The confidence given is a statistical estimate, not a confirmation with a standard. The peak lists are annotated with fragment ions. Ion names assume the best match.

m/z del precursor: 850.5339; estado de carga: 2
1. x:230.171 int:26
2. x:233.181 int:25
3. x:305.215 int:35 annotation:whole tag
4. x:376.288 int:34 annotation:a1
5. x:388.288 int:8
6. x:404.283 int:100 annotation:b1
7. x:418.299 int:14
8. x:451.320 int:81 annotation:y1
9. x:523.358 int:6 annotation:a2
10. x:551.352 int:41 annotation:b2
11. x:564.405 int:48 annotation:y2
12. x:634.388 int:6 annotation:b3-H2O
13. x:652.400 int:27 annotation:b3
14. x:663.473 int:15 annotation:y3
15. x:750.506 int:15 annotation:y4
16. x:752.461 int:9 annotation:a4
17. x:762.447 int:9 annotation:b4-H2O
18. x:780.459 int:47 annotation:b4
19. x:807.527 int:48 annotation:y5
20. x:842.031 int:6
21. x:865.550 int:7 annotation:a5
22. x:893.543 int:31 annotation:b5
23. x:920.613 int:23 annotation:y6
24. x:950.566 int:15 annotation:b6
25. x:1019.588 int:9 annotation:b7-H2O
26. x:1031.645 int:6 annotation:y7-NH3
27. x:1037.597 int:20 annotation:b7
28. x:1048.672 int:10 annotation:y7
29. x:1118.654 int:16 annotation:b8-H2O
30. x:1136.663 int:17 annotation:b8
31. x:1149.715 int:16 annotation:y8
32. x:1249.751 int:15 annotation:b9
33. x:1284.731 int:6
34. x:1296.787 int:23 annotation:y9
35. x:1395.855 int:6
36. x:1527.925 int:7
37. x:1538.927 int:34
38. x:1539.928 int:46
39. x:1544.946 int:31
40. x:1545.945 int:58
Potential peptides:
* [TMTpro]-VFTQLGSVLK[TMTpro]: very high
Modifications: a TMTpro tag on the N-terminus and a TMTpro tag on K10
Molecular formula: C67[13C]14H136N14[15N]4O20
Explained intensity: 73%
Backbone bonds with an ion: 9 of 9
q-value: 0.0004
Taxon: Homo sapiens
Order taken from the database: none

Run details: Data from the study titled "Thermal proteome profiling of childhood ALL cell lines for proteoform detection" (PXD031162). In terms of species, the sample is from Homo sapiens. Sample conditions: material: cells; health: childhood B cell precursor acute lymphoblastic leukemia; extract: soluble protein after heat treatment; fraction: 56. The peptides result from digestion with trypsin. Instrument: Q Exactive HF, HCD.